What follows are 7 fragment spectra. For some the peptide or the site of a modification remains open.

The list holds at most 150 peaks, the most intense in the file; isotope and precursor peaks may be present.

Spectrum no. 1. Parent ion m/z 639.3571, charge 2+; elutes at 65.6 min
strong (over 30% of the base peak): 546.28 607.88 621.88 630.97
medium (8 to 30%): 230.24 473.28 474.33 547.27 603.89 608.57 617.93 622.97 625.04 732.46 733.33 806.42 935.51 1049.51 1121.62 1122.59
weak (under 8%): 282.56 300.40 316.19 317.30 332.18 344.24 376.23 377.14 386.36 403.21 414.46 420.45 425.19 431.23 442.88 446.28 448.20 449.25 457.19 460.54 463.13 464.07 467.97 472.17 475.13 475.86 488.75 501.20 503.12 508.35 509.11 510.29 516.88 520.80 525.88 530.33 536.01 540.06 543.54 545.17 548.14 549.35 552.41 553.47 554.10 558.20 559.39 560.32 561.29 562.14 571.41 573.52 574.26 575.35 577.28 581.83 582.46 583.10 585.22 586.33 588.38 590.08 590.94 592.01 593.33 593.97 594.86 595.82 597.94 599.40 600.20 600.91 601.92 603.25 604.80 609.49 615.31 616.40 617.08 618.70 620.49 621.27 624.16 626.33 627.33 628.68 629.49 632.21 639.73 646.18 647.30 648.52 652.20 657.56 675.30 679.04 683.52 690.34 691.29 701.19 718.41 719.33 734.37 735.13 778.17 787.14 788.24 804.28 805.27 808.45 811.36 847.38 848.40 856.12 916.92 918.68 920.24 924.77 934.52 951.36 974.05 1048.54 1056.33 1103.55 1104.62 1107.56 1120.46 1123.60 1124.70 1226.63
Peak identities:
376.23	y1+
473.28	y2+
560.32	y3+
732.46	y5+
934.52	y7+
344.24	b1+
431.23	b2+
546.28	b3+
647.30	b4+
718.41	b5+
805.27	b6+
788.24	b6-NH3+
547.27	b3+ 13C
561.29	y3+ 13C
Best match: (+229.16)-NSDTASPK(+229.16), 0.99
Matched intensity: 18%
Cleavages seen: 7 of 7
From protein: Endoplasmic reticulum aminopeptidase 1 (Erap1, Q9JJ22)
Residues: 22-29
Organism: Rattus norvegicus

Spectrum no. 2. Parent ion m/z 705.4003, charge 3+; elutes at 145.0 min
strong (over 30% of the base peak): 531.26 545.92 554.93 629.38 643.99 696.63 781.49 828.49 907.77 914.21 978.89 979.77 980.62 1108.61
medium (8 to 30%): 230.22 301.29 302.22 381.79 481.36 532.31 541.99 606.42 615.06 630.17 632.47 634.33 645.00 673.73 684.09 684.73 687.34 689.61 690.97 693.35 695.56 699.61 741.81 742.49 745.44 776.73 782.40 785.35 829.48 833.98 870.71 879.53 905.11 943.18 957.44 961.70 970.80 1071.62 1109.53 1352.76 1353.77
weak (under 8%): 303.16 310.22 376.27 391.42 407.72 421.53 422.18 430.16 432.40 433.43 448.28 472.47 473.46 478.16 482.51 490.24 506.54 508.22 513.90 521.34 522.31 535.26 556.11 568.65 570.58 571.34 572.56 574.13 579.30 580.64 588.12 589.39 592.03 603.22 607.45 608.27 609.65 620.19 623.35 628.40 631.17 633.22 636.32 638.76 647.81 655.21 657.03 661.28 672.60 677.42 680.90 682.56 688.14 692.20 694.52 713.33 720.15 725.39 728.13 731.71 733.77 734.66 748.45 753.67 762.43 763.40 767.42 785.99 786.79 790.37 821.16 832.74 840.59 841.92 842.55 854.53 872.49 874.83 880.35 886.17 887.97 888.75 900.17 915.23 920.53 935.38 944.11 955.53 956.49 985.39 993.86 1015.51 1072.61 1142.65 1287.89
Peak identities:
432.40	y4+
632.47	y6+
828.49	y8+
957.44	y9+
1071.62	y11+
1142.65	y12+
1352.76	y14+
833.98	y17++
907.77	y18++
301.29	b1+
448.28	b2+
535.26	b3+
606.42	b4+
762.43	b5+
381.79	b5++
643.99	b11++
741.81	b13++
785.35	b14++
870.71	b16++
914.21	b17++
970.80	b18++
745.44	b5-NH3+
541.99	b9-H2O++
905.11	b17-H2O++
961.70	b18-H2O++
699.61	parent-H2O+++
607.45	b4+ 13C
829.48	y8+ 13C
1072.61	y11+ 13C
1353.77	y14+ 13C
Best match: (+229.16)-AFSARPLAGGEPVSLGSLR, 0.99
Matched intensity: 30%
Cleavages seen: 15 of 18
From protein: Glutathione peroxidase 1 (Gpx1, P04041)
Residues: 16-34
Organism: Rattus norvegicus

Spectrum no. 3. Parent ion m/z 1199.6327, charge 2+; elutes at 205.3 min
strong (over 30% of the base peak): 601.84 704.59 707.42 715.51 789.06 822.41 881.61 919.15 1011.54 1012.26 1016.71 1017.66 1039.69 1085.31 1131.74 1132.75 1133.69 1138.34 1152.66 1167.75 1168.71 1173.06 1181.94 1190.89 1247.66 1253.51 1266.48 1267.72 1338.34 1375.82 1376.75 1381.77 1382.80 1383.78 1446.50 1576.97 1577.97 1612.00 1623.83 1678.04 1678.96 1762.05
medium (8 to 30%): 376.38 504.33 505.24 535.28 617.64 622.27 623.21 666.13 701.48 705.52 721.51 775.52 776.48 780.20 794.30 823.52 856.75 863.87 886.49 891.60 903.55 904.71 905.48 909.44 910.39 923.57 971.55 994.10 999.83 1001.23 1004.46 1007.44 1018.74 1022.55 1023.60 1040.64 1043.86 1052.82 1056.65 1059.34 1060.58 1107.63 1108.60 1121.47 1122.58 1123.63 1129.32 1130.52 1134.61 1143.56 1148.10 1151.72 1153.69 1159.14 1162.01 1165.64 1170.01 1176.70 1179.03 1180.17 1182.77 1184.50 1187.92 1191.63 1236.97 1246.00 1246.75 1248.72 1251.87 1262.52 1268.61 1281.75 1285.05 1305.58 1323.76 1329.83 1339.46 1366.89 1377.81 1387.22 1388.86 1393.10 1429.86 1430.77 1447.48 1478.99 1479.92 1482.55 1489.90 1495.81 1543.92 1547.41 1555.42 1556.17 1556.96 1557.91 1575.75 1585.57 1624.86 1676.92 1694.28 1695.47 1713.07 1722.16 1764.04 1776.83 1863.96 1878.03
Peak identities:
504.33	y2+
617.64	y3+
704.59	y4+
775.52	y5+
903.55	y6+
1016.71	y7+
1131.74	y8+
1246.75	y9+
1375.82	y10+
1575.75	y12+
1676.92	y13+
535.28	b3+
622.27	b4+
721.51	b5+
822.41	b6+
909.44	b7+
1022.55	b8+
1151.72	b9+
1266.48	b10+
1381.77	b11+
891.60	b7-H2O+
1004.46	b8-H2O+
376.38	y1+ or a2+
705.52	y4+ 13C
823.52	b6+ 13C
1023.60	b8+ 13C
1678.04	y13+ 13C
Best match: (+229.16)-SSMSVTSLEDDLQASIQK(+229.16) with an M+1 precursor, 0.99
Matched intensity: 18%
Cleavages seen: 14 of 17
From protein: Sideroflexin-1 (Sfxn1, Q63965)
Residues: 291-308
Organism: Rattus norvegicus

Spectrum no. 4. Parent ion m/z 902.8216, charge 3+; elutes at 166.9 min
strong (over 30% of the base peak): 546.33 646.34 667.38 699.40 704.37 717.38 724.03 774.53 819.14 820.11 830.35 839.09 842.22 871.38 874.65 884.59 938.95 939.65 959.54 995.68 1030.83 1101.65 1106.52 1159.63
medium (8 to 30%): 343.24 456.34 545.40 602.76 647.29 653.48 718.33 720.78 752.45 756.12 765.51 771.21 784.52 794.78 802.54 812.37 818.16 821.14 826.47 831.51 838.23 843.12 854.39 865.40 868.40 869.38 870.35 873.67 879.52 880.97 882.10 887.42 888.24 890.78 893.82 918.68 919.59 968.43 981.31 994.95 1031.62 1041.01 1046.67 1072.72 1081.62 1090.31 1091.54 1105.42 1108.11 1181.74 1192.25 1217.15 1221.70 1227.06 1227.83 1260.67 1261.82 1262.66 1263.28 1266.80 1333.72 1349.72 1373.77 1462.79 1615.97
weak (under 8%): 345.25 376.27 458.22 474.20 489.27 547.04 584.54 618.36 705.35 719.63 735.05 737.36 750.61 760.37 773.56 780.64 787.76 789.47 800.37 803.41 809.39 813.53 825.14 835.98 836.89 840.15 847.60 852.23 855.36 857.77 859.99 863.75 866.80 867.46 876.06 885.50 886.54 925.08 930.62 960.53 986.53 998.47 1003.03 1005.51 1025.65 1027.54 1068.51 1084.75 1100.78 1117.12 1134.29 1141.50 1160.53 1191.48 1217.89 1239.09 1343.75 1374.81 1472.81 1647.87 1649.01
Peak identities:
345.25	y3+
474.20	y4+
545.40	y5+
646.34	y6+
717.38	y7+
830.35	y8+
959.54	y9+
1159.63	y11+
1260.67	y12+
1373.77	y13+
1615.97	y15+
802.54	b4+
546.33	b7++
1333.72	b9+
667.38	b9++
724.03	b10++
774.53	b11++
839.09	b12++
874.65	b13++
938.95	b14++
995.68	b15++
1081.62	b17++
1117.12	b18++
1181.74	b19++
1217.15	b20++
1266.80	b21++
699.40	y7-H2O+
784.52	b4-H2O+
765.51	b11-H2O++
1072.72	b17-H2O++
1108.11	b18-H2O++
647.29	y6+ 13C
718.33	y7+ 13C
803.41	b4+ 13C
831.51	y8+ 13C
960.53	y9+ 13C
1160.53	y11+ 13C
1261.82	y12+ 13C
1374.81	y13+ 13C
Best match: (+229.16)-K(+229.16)GSASSDLELTEAELATAEAVR, 0.99
Matched intensity: 44%
Cleavages seen: 15 of 21

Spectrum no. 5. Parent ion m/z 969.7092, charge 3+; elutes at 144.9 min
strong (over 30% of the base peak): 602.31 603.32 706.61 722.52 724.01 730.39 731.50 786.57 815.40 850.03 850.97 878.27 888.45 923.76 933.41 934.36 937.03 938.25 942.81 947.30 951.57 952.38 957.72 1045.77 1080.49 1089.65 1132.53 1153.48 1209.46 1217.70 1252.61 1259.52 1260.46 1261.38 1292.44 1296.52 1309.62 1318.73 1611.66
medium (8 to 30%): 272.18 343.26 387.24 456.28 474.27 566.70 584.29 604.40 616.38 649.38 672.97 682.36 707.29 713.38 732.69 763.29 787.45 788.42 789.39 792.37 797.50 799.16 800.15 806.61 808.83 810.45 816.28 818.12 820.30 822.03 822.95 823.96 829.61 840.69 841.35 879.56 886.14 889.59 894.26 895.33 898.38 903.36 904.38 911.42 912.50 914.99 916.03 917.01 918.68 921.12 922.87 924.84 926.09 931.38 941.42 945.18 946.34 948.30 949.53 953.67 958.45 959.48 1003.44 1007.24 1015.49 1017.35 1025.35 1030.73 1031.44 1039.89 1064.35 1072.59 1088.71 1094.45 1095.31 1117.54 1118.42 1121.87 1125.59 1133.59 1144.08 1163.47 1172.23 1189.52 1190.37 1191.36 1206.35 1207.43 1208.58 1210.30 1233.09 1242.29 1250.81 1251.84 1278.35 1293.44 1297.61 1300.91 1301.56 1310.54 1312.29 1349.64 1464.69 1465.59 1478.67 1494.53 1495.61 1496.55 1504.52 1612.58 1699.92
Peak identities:
272.18	y2+
387.24	y3+
474.27	y4+
603.32	y5+
763.29	y6+
878.27	y7+
1094.45	y9+
1209.46	y10+
1296.52	y11+
722.52	y12++
888.45	y15++
343.26	b1+
616.38	b3+
731.50	b4+
788.42	b5+
903.36	b6+
1132.53	b8+
1292.44	b9+
1349.64	b10+
1464.69	b11+
1611.66	b12+
806.61	b12++
850.03	b13++
1015.49	b16++
1217.70	b19++
1261.38	b20++
1318.73	b21++
724.01	b11-H2O++
1309.62	b21-H2O++
456.28	b2+ or y4-H2O+
713.38	b4-H2O+ or y12-H2O++
904.38	b6+ 13C
1133.59	b8+ 13C
1210.30	y10+ 13C
1293.44	b9+ 13C
1297.61	y11+ 13C
1465.59	b11+ 13C
1612.58	b12+ 13C
Best match: (+229.16)-LLC(+57.02)N(+0.98)GDNDC(+57.02)GDFSDESDC(+57.02)ESDPR, 0.90; alternatively (+229.16)-LLC(+57.02)NGDN(+0.98)DC(+57.02)GDFSDESDC(+57.02)ESDPR, 0.10
Matched intensity: 29%
Cleavages seen: 18 of 22
From protein: Complement component C9 (C9, Q62930)
Residues: 115-137
Organism: Rattus norvegicus

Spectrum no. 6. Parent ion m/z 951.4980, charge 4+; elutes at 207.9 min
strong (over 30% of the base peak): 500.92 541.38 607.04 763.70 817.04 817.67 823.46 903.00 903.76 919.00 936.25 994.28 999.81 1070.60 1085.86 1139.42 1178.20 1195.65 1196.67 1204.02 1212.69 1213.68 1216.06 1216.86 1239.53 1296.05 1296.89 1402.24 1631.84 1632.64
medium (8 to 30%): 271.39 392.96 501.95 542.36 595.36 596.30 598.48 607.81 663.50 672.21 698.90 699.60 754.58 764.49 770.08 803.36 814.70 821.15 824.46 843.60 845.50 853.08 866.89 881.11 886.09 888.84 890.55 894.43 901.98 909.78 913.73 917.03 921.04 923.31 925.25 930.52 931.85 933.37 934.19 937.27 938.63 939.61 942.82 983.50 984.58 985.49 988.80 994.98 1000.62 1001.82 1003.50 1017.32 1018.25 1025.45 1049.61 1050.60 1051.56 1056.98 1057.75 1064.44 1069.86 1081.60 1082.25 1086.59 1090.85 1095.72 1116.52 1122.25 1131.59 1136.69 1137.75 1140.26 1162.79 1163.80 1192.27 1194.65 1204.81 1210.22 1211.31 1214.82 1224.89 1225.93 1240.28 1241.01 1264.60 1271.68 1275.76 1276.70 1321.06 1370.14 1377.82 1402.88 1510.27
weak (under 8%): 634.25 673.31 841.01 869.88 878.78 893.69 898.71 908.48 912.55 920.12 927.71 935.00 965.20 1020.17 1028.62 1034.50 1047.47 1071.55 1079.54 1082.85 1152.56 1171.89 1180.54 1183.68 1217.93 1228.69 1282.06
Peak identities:
541.38	y4+
271.39	y4++
500.92	y8++
1212.69	y10+
607.04	y10++
663.50	y11++
763.70	y13++
821.15	y14++
999.81	y17++
1056.98	y18++
1085.86	y19++
1321.06	y21++
994.28	y24+++
595.36	b3+
823.46	b5+
1049.61	b7+
1162.79	b8+
1275.76	b9+
817.04	b10++
903.00	b12++
1017.32	b14++
1081.60	b15++
1139.42	b16++
1204.02	b17++
1239.53	b18++
1296.05	b19++
983.50	y8-NH3+
908.48	a6+
1194.65	y10-H2O+ or b17-H2O++
542.36	y4+ 13C
824.46	b5+ 13C
1050.60	b7+ 13C
1163.80	b8+ 13C
1213.68	y10+ 13C
Best match: (+229.16)-YSDIDIILLK(+229.16)GDVEEDEAIPDSEQDIRPR with an M+1 precursor, 0.25

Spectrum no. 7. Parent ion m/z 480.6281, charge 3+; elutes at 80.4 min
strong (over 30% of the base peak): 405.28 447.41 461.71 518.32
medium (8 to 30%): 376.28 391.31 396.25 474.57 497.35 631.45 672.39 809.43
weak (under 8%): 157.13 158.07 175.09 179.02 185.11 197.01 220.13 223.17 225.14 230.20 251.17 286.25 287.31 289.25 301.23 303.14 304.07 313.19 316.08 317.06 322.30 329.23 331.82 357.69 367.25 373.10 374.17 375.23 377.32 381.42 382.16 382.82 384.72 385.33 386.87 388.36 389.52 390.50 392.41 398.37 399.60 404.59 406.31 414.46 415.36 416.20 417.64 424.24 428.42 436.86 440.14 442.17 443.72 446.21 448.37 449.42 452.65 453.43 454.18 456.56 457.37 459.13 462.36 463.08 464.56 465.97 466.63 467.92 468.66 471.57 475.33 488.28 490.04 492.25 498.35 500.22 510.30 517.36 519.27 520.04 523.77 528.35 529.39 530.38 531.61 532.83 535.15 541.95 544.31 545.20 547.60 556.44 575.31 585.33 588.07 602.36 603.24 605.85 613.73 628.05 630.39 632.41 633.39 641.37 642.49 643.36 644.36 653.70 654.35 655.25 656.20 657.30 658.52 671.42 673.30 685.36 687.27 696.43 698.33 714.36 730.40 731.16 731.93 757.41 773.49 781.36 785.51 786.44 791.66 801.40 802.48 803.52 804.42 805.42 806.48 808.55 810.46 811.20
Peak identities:
376.28	y1+
447.41	y2+
518.32	y3+
631.45	y4+
384.72	y5++
585.33	b4+
672.39	b5+
809.43	b6+
405.28	b6++
461.71	b7++
497.35	b8++
532.83	b9++
396.25	b6-H2O++
474.57	parent-H2O+++
377.32	y1+ 13C
448.37	y2+ 13C
519.27	y3+ 13C
632.41	y4+ 13C
673.30	b5+ 13C
810.46	b6+ 13C
Best match: (+229.16)-VQAGSHIAAK(+229.16), 0.99
Matched intensity: 77%
Cleavages seen: 6 of 9
From protein: Catalase (Cat, P04762)
Residues: 513-522
Organism: Rattus norvegicus

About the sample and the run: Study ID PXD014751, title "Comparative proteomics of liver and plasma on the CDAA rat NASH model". Species of origin: Rattus norvegicus. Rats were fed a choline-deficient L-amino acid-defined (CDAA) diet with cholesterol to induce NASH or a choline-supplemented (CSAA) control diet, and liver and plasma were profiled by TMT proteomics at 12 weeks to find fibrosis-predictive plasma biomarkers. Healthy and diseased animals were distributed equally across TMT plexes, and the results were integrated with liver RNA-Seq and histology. Experimental condition: strain: Han Wistar (RjHan:WI); time: 12 weeks on diet; diet: CDAA and CSAA animals mixed in one TMT plex. For digestion, trypsin was used. Note that the data were acquired on Orbitrap Fusion Lumos with CID fragmentation. Expect fragment mass errors of up to 0.5 m/z.